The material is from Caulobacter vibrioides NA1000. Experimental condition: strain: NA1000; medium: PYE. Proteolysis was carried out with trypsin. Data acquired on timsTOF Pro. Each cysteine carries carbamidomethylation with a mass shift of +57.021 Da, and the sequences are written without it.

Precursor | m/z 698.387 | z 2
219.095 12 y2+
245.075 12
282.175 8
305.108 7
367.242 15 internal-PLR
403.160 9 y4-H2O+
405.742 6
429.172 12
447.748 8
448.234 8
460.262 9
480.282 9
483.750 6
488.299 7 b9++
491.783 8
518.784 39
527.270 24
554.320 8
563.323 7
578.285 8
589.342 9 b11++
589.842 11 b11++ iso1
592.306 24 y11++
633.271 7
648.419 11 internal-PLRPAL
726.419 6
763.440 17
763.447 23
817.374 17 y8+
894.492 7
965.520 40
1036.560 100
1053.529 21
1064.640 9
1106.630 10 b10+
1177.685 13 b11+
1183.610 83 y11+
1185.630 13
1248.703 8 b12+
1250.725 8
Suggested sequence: VIPLRPALDMAAE [secure]
Mods: none; Chemical formula: C62H106N16O18S; Matched intensity: 35%; Bond coverage: 6 of 12; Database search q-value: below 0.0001; Protein match: histidine kinase (cenK, A0A0H3C509); Protein positions: 333-345; Organism: Caulobacter vibrioides; Measured neutral mass: 1394.759 Da; Peptide ends: one end was not made by the enzyme; Residues whose order the peaks leave open: V1-I2, P3-R5, P6-D9